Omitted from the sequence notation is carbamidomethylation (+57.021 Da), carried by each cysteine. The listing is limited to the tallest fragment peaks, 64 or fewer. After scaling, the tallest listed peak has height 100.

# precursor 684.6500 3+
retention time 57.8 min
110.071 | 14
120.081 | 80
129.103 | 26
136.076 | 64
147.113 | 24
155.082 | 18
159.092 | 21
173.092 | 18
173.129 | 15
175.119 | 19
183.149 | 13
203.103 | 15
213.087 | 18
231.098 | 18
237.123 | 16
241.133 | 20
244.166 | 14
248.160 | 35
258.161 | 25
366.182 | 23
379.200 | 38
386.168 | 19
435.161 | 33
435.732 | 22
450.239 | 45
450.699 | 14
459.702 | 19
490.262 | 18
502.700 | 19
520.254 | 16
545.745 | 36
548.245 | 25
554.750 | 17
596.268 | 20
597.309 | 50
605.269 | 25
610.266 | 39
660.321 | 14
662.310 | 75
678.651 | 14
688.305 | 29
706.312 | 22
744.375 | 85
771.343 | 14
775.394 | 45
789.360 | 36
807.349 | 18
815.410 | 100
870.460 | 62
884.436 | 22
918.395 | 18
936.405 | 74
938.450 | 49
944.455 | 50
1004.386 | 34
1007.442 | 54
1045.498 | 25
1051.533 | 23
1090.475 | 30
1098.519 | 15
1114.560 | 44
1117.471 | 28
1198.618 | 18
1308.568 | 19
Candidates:
1. (pyro)-QGEHLGTTEATEAFFAMTK, probability 99%
Molecular formula: C90H134N22O31S
Bonds covered: 14 of 18
Protein's organism: Homo sapiens
Stretches of unproven order: Q1-H4, T8-E9
Fragment matches: y7 815.410, y6 744.375, imm. F 120.081, b9 936.405, b10 1007.442, y8 944.455, y5 597.309, y4 450.239, b12-18^2 610.266, y3 379.200, b8-18 789.360, b11-18^2 545.745, y2 248.160, b4 435.161, b11-18 1090.475, b7-18 688.305, y1-18 129.103, b5 548.245, y9 1045.498, b6 605.269, y1 147.113, internal AFF 366.182, b7 706.312, b13 1308.568, b9-18^2 459.702, b9-18 918.395, internal TE 231.098, internal TE-18 213.087, internal AT-18 155.082, internal AT 173.092, b11^2 554.750, a5 520.254, y10-18 1098.519, internal TT 203.103, imm. H 110.071, precursor-18^3 678.651

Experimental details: Sample species: Homo sapiens. Tandem mass spectra were obtained by HCD.